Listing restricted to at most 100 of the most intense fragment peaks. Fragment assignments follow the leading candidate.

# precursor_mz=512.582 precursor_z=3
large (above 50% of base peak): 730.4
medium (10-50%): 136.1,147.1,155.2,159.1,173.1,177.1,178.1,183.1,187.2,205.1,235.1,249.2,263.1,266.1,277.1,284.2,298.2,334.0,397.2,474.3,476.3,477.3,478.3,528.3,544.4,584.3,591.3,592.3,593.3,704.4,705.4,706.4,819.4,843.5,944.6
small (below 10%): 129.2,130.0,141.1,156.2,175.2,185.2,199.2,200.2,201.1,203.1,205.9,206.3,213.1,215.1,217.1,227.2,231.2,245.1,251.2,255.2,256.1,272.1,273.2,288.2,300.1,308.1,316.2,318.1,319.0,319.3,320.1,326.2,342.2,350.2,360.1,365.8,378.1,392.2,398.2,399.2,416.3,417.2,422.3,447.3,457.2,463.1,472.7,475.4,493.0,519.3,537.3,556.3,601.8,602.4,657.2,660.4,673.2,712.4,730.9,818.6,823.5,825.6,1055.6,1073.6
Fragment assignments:
ion	m/z
y6+	730.4
y2+	284.2
b5+	592.3
b2-H2O+	183.1
a2+	173.1
y7+	843.5
y4+	544.4
y8+	944.6
y2-H2O+	266.1
b3-H2O+	298.2
y1+	147.1
y9-H2O++	528.3
y3+	397.2
y3++	199.2
y6-H2O+	712.4
y9+	1073.6
y6++	365.8
b3+	316.2
y9-H2O+	1055.6
y1-H2O+	129.2
y7++	422.3
a3+	288.2
y9++	537.3
Candidates:
1. EADFETIGEFLHK: 99%
Modified residues: none; Calculated mass: 1534.7304 Da; Cleavages seen: 9 of 12; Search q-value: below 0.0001; From protein: Serine hydroxymethyltransferase (AB1Y20_004229, A0AB34J648); Species: Prymnesium parvum

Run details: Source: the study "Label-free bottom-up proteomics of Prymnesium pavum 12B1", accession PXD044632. Species of origin: Prymnesium parvum. Experimental condition: strain: 12B1; material: lyophilized cell pellet; extract: tryptic peptides (urea/SDS lysate). The proteins were cleaved with trypsin. Instrument used: Orbitrap Fusion. Fragmentation used: HCD. Fragment m/z values are accurate only to about 0.5.